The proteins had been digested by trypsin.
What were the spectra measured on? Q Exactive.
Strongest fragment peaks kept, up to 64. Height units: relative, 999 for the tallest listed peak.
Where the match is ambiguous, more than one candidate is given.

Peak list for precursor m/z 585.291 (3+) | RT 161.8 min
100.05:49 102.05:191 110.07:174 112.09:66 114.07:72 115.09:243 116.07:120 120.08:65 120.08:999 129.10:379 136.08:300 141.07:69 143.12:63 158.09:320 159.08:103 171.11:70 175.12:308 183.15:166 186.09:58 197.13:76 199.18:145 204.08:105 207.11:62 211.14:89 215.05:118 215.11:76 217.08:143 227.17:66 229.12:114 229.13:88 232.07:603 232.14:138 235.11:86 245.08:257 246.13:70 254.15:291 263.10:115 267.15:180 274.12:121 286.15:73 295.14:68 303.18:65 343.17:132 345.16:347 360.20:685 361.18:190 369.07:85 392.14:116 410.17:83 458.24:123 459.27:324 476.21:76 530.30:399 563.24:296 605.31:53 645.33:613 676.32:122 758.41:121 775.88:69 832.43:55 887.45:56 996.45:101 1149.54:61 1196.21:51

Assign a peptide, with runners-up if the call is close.
AC[+57.0215]LIFFDEIDAVGGAR [99%]

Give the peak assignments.
m/z 102.05: Imm-E
m/z 112.09: Imm-R-NH3
m/z 120.08: Imm-F
m/z 143.12: AV-CO internal
m/z 158.09: y1-NH3
m/z 171.11: AV internal
m/z 175.12: y1
m/z 186.09: GGA internal
m/z 199.18: LI-CO internal
m/z 204.08: a2
m/z 217.08: DE-CO internal
m/z 227.17: LI internal
m/z 229.12: ID internal
m/z 229.13: y2-NH3
m/z 232.07: b2
m/z 245.08: DE internal
m/z 246.13: C[+57.0215]L-CO internal
m/z 263.10: FD internal
m/z 267.15: FF-CO internal
m/z 274.12: C[+57.0215]L internal
m/z 286.15: y3-NH3
m/z 295.14: FF internal
m/z 303.18: y3
m/z 343.17: y4-NH3
m/z 345.16: b3
m/z 360.20: y4
m/z 392.14: FDE internal
m/z 410.17: FFD internal
m/z 458.24: b4
m/z 459.27: y5
m/z 530.30: y6
m/z 605.31: b5
m/z 645.33: y7
m/z 758.41: y8
m/z 887.45: y9
m/z 996.45: b8
Probably mixed in: YAKDETDEFLKPIILSDEGR/4 at m/z 585.55, with y2 232.14, b2 235.11, y3 361.18, y4 476.21, y5 563.24, y6 676.32